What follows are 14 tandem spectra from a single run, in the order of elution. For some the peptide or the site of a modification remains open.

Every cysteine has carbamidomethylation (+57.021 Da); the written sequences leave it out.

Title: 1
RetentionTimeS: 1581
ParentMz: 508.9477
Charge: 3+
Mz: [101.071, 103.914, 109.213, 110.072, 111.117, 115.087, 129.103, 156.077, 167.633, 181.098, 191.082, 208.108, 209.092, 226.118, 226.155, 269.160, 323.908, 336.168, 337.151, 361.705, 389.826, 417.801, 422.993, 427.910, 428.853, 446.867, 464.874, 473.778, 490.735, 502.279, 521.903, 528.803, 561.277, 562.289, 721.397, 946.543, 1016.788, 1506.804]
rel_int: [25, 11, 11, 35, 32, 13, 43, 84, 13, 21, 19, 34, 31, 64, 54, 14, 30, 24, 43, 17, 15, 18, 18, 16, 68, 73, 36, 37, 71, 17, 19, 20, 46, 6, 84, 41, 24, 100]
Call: QPQPQPKPQVQLH, probable
Formula: C68H109N21O19
Organism: Homo sapiens
Measured neutral mass: 1523.821 Da
Annotated peaks:
| m/z | ion |
|---|---|
| 156.08 | y1 |
| 269.16 | y2 |
| 721.40 | y6 |
| 946.54 | y8 |
| 473.78 | y8²⁺ |
| 226.12 | b2 |
| 208.11 | b2-H2O |
| 209.09 | b2-NH3 |
| 336.17 | b3-H2O |
| 337.15 | b3-NH3 |
| 561.28 | b5-H2O |
| 101.07 | a1 |
| 226.16 | int. PK |
| 110.07 | H immonium |

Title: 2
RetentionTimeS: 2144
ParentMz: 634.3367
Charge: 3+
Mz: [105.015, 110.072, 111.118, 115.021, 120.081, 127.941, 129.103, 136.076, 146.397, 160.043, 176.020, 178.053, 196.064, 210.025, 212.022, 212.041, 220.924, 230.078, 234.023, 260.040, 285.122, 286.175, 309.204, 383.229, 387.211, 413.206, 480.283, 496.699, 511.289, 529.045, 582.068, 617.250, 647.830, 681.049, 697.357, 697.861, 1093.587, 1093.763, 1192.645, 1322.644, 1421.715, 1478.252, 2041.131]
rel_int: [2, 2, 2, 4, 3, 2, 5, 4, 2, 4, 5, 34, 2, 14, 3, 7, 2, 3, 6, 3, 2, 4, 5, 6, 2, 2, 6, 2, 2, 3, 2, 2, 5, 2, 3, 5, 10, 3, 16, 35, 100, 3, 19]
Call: NDPFKARVSSGYVPPPVA, probable
Formula: C87H133N23O25
Organism: Homo sapiens
Measured neutral mass: 1899.988 Da
Annotated peaks:
| m/z | ion |
|---|---|
| 286.18 | y3 |
| 383.23 | y4 |
| 480.28 | y5 |
| 230.08 | b2 |
| 1322.64 | b12 |
| 1421.72 | b13 |
| 120.08 | F immonium |
| 136.08 | Y immonium |

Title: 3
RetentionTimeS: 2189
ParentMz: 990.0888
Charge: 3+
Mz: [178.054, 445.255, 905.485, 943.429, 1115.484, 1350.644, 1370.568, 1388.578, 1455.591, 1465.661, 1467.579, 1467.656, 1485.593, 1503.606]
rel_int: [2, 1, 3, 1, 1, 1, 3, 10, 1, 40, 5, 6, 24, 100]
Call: IDCGHSFCRPCLCLCSEEGRAPMR, possible
Measured neutral mass: 2967.245 Da
Annotated peaks:
| m/z | ion |
|---|---|
| 1465.66 | y12 |
| 1370.57 | y22²⁺ |
| 1503.61 | b12 |
| 1485.59 | b12-H2O |
| 1388.58 | b23-H2O²⁺ |

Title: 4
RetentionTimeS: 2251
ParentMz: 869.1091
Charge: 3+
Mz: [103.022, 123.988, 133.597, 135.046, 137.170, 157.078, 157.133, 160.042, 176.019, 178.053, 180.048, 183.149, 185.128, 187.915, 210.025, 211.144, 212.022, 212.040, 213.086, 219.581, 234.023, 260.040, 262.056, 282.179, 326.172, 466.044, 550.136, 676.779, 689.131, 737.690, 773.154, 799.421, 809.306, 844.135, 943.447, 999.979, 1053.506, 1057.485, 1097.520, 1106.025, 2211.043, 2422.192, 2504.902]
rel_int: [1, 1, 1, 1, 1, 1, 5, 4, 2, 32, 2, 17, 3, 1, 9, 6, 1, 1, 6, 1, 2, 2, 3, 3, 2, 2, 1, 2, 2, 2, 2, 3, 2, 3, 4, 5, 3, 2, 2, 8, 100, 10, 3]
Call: AIPIPDLSEGNSSDINYQTRKTVS, probable
Formula: C111H181N31O41
Organism: Homo sapiens
Measured neutral mass: 2604.305 Da
Annotated peaks:
| m/z | ion |
|---|---|
| 943.45 | y17²⁺ |
| 999.98 | y18²⁺ |
| 1057.49 | y19²⁺ |
| 2211.04 | y20 |
| 1106.03 | y20²⁺ |
| 185.13 | b2 |
| 282.18 | b3 |
| 1097.52 | y20-NH3²⁺ |
| 157.13 | a2 |
| 183.15 | int. IP-CO |
| 211.14 | int. IP |
| 213.09 | int. PD |
| 326.17 | int. IPD |

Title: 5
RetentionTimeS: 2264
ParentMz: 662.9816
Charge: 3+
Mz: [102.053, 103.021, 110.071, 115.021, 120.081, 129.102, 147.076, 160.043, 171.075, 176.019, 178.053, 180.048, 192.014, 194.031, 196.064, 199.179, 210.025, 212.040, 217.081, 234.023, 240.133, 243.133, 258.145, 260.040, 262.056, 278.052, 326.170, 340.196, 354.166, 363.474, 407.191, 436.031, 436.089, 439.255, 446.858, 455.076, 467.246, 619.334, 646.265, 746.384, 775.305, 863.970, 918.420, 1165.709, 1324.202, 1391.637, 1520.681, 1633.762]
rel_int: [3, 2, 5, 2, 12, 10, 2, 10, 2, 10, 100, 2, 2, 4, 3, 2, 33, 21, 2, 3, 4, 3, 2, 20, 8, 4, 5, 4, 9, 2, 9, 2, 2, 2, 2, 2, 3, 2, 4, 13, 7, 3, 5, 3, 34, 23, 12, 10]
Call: (-17.03)-QEILESEEKGDPNKPSGF, probable
Formula: C86H131N21O33
Organism: Homo sapiens
Measured neutral mass: 1985.923 Da
Annotated peaks:
| m/z | ion |
|---|---|
| 407.19 | y4 |
| 746.38 | y7 |
| 918.42 | y9 |
| 1391.64 | y13 |
| 1520.68 | y14 |
| 1633.76 | y15 |
| 354.17 | b3 |
| 467.25 | b4 |
| 326.17 | a3 |
| 439.26 | a4 |
| 340.20 | int. PNK |
| 102.05 | E immonium |
| 120.08 | F immonium |

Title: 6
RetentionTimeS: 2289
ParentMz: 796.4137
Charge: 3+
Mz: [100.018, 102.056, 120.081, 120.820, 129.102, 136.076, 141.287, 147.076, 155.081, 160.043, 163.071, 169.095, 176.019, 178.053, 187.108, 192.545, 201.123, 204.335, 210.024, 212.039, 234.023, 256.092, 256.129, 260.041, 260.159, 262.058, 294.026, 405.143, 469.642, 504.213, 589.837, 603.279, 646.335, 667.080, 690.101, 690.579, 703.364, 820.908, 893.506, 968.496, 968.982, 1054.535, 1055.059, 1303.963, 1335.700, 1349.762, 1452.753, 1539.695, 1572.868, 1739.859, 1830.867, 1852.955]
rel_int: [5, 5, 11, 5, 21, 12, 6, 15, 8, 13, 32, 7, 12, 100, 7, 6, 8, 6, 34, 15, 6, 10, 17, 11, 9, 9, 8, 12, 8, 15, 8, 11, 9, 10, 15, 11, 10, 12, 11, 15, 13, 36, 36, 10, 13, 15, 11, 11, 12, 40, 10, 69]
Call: GSEMVVAGKLQDRGPDVLTATVSG, probable
Formula: C100H171N29O36S
Organism: Homo sapiens
Measured neutral mass: 2386.219 Da
Annotated peaks:
| m/z | ion |
|---|---|
| 163.07 | y2 |
| 405.14 | b4 |
| 504.21 | b5 |
| 603.28 | b6 |
| 820.91 | b16²⁺ |
| 1739.86 | b17 |
| 1852.96 | b18 |
| 256.09 | b3-H2O |
| 968.50 | b19-H2O²⁺ |
| 1054.54 | b21-H2O²⁺ |
| 102.06 | E immonium |

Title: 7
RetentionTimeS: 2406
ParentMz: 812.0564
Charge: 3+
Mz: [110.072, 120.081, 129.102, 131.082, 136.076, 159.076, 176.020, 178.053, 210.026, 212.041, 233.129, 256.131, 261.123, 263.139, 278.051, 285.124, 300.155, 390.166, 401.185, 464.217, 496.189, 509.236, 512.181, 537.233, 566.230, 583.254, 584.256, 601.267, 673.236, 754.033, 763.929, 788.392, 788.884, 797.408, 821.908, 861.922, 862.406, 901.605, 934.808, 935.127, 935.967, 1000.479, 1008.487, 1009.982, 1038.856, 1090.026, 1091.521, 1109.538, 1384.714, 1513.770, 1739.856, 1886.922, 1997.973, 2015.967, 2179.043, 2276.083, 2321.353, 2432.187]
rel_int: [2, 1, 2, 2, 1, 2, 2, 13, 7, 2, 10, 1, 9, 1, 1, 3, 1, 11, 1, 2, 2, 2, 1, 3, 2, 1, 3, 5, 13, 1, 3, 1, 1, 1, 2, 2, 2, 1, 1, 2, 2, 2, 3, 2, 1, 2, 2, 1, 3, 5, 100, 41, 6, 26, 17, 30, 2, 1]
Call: SAPYEFPEESPIEQLEERRQ, probable
Formula: C106H160N28O38
Organism: Homo sapiens
Measured neutral mass: 2433.147 Da
Annotated peaks:
| m/z | ion |
|---|---|
| 1384.71 | y11 |
| 1513.77 | y12 |
| 821.91 | y13²⁺ |
| 1739.86 | y14 |
| 1886.92 | y15 |
| 2015.97 | y16 |
| 1008.49 | y16²⁺ |
| 2179.04 | y17 |
| 1090.03 | y17²⁺ |
| 2276.08 | y18 |
| 159.08 | b2 |
| 256.13 | b3 |
| 861.92 | y14-NH3²⁺ |
| 1997.97 | y16-H2O |
| 401.19 | b4-H2O |
| 131.08 | a2 |
| 233.13 | int. PY-CO |
| 261.12 | int. PY |
| 390.17 | int. PYE |
| 537.23 | int. PYEF |
| 120.08 | F immonium |
| 136.08 | Y immonium |

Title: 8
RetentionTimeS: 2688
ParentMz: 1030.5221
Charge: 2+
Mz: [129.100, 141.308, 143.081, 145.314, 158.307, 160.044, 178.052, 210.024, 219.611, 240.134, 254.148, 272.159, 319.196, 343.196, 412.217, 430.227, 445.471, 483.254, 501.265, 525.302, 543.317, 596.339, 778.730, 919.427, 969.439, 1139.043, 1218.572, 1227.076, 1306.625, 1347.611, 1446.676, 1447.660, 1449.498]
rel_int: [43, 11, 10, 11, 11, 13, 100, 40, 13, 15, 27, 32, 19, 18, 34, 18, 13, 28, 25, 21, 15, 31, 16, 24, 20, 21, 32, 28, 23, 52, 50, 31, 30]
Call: ASLASALVEGEIAEEAAEKAT, probable
Formula: C87H146N22O35
Organism: Homo sapiens
Measured neutral mass: 2059.030 Da
Annotated peaks:
| m/z | ion |
|---|---|
| 319.20 | y3 |
| 919.43 | y9 |
| 1218.57 | y12 |
| 1347.61 | y13 |
| 1446.68 | y14 |
| 272.16 | b3 |
| 343.20 | b4 |
| 430.23 | b5 |
| 501.27 | b6 |
| 254.15 | b3-H2O |
| 412.22 | b5-H2O |
| 483.25 | b6-H2O |
| 596.34 | b7-H2O |
| 143.08 | int. AA |

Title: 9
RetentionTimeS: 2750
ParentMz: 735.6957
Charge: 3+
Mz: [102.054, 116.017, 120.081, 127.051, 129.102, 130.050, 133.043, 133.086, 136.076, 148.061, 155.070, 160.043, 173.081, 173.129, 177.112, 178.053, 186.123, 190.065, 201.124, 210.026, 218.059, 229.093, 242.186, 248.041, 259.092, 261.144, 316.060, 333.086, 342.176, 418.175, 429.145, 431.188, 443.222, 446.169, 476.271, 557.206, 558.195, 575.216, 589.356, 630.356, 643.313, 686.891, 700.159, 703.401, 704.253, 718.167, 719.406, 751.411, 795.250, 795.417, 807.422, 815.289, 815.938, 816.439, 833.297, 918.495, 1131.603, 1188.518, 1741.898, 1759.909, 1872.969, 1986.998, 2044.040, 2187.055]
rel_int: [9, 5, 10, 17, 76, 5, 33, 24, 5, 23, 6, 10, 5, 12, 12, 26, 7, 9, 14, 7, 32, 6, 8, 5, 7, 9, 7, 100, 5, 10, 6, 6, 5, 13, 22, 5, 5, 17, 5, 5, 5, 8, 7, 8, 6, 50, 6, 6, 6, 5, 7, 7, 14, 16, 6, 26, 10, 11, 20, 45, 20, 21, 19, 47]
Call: CGDLEEELKNVTNNLKSLE, confident
Formula: C91H153N25O36S
Organism: Homo sapiens
Measured neutral mass: 2204.065 Da
Annotated peaks:
| m/z | ion |
|---|---|
| 148.06 | y1 |
| 261.14 | y2 |
| 476.27 | y4 |
| 589.36 | y5 |
| 703.40 | y6 |
| 918.50 | y8 |
| 1131.60 | y10 |
| 630.36 | y11²⁺ |
| 686.89 | y12²⁺ |
| 751.41 | y13²⁺ |
| 815.94 | y14²⁺ |
| 1759.91 | y15 |
| 1872.97 | y16 |
| 218.06 | b2 |
| 333.09 | b3 |
| 446.17 | b4 |
| 575.22 | b5 |
| 704.25 | b6 |
| 833.30 | b7 |
| 1188.52 | b10 |
| 130.05 | y1-H2O |
| 807.42 | y14-NH3²⁺ |
| 1741.90 | y15-H2O |
| 557.21 | b5-H2O |
| 815.29 | b7-H2O |
| 133.04 | a1 |
| 190.07 | a2 |
| 418.18 | a4 |
| 173.13 | int. VT-CO |
| 201.12 | int. VT |
| 229.09 | int. NN |
| 242.19 | int. LK |
| 259.09 | int. EE |
| 342.18 | int. NNL |
| 443.22 | int. TNNL |
| 102.05 | E immonium |
| 816.44 | y14²⁺ M+1 |

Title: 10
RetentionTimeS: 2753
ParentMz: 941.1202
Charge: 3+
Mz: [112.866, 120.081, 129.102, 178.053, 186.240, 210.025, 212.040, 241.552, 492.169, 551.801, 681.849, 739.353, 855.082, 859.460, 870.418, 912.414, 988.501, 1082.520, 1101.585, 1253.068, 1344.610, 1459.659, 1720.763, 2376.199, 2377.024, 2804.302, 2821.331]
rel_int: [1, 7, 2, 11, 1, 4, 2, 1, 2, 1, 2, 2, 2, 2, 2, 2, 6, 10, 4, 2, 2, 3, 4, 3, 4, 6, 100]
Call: (-17.03)-QLPFRGDDGIFDDNFIEERKQGLE, probable
Formula: C125H185N33O42
Organism: Homo sapiens
Measured neutral mass: 2820.339 Da
Annotated peaks:
| m/z | ion |
|---|---|
| 859.46 | y7 |
| 988.50 | y8 |
| 1101.59 | y9 |
| 681.85 | y11²⁺ |
| 739.35 | y12²⁺ |
| 870.42 | y14²⁺ |
| 912.41 | b8 |
| 1082.52 | b10 |
| 1344.61 | b12 |
| 1459.66 | b13 |
| 1720.76 | b15 |
| 2821.33 | p |
| 492.17 | int. FDDN |
| 120.08 | F immonium |

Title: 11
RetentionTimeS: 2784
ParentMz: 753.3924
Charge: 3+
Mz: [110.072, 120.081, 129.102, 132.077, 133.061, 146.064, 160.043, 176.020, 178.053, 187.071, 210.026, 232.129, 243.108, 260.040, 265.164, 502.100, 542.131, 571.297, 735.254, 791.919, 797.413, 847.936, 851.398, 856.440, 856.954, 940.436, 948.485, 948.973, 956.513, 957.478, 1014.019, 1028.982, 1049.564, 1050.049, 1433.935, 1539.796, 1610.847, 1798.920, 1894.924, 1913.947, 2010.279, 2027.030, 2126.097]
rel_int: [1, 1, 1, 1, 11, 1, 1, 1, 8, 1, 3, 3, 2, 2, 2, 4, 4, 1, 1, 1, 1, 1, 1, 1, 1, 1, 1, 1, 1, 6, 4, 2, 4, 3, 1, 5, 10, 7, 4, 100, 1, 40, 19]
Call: DAGEMVRQARILAQATSDLVN, probable
Formula: C93H160N30O33S
Organism: Homo sapiens
Measured neutral mass: 2257.155 Da
Annotated peaks:
| m/z | ion |
|---|---|
| 133.06 | y1 |
| 232.13 | y2 |
| 187.07 | b2 |
| 1539.80 | b14 |
| 1610.85 | b15 |
| 856.44 | b16²⁺ |
| 1798.92 | b17 |
| 1913.95 | b18 |
| 957.48 | b18²⁺ |
| 2027.03 | b19 |
| 1014.02 | b19²⁺ |
| 2126.10 | b20 |
| 940.44 | b9-H2O |
| 797.41 | b15-NH3²⁺ |
| 847.94 | b16-NH3²⁺ |
| 948.97 | b18-NH3²⁺ |

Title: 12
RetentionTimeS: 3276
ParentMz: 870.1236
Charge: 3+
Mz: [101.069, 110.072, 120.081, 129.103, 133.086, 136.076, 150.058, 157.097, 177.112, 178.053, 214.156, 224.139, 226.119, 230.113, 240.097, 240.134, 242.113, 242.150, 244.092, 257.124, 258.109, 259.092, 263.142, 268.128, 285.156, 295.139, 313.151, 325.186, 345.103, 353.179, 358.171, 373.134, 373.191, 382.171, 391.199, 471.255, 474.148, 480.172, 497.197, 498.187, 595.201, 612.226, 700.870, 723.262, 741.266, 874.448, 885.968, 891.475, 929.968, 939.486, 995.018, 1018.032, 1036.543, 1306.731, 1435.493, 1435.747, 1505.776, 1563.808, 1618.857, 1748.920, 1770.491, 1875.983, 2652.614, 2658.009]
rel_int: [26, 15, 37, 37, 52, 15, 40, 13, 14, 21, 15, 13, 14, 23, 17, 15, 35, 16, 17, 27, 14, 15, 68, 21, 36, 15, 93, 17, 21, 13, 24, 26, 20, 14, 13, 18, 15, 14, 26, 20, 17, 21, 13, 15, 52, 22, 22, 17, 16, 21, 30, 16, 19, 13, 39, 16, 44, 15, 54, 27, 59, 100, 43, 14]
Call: SPGAPGPLTLKEVEELEQLTQQLM, probable
Formula: C114H190N28O39S
Organism: Homo sapiens
Measured neutral mass: 2607.349 Da
Annotated peaks:
| m/z | ion |
|---|---|
| 150.06 | y1 |
| 263.14 | y2 |
| 391.20 | y3 |
| 242.11 | b3 |
| 313.15 | b4 |
| 1505.78 | b15 |
| 1618.86 | b16 |
| 874.45 | b17²⁺ |
| 1875.98 | b18 |
| 995.02 | b19²⁺ |
| 373.19 | y3-H2O |
| 295.14 | b4-H2O |
| 929.97 | b18-NH3²⁺ |
| 1036.54 | b20-H2O²⁺ |
| 157.10 | a2 |
| 285.16 | a4 |
| 226.12 | int. PGA |
| 358.17 | int. TQQ |
| 471.26 | int. QLTQ |
| 101.07 | Q immonium |

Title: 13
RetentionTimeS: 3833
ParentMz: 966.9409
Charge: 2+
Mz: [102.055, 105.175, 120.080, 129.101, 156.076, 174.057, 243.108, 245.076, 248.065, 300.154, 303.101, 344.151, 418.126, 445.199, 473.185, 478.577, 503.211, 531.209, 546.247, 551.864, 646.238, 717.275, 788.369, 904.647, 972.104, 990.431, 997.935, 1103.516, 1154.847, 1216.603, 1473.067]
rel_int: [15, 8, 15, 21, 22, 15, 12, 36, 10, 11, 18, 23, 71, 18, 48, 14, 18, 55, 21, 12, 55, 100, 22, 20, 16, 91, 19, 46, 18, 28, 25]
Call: (+42.01)-MEDLDALLSDLETTTSH, confident
Formula: C80H129N19O34S
Organism: Homo sapiens
Measured neutral mass: 1931.867 Da
Annotated peaks:
| m/z | ion |
|---|---|
| 156.08 | y1 |
| 243.11 | y2 |
| 344.15 | y3 |
| 445.20 | y4 |
| 546.25 | y5 |
| 788.37 | y7 |
| 990.43 | y9 |
| 1103.52 | y10 |
| 1216.60 | y11 |
| 174.06 | b1 |
| 303.10 | b2 |
| 418.13 | b3 |
| 531.21 | b4 |
| 646.24 | b5 |
| 717.28 | b6 |
| 503.21 | a4 |
| 245.08 | int. ED |
| 300.15 | int. LDA |
| 473.19 | int. EDLD |
| 102.06 | E immonium |

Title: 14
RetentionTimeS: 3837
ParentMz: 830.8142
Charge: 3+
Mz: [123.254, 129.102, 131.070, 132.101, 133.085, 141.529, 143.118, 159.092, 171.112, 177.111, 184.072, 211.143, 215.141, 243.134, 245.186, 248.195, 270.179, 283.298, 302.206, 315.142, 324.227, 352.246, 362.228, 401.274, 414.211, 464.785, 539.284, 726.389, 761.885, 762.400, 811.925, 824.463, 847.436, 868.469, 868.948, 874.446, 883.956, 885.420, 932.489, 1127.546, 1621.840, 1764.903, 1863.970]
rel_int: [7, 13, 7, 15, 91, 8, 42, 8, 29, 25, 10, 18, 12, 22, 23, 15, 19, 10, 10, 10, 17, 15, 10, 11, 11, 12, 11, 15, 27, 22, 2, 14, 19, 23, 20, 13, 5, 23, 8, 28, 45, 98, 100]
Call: LEPSQDEKSIPLIWGAVLLVGLL, probable
Formula: C117H192N26O33
Organism: Homo sapiens
Measured neutral mass: 2489.421 Da
Annotated peaks:
| m/z | ion |
|---|---|
| 132.10 | y1 |
| 245.19 | y2 |
| 302.21 | y3 |
| 401.27 | y4 |
| 243.13 | b2 |
| 1127.55 | b10 |
| 847.44 | b15²⁺ |
| 1764.90 | b16 |
| 1863.97 | b17 |
| 932.49 | b17²⁺ |
| 874.45 | b16-NH3²⁺ |
| 270.18 | int. LVG |
| 315.14 | int. WGA |
| 324.23 | int. IPL |
| 414.21 | int. WGAV |
| 159.09 | W immonium |

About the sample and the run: The sample originates from Homo sapiens. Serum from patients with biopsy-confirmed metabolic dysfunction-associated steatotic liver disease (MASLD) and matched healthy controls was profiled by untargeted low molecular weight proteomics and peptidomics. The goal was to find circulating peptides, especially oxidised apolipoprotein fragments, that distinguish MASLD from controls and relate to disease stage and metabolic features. Sample conditions: material: serum. Which protease was used? None; the peptides were measured undigested. Note that the instrument was Q Exactive.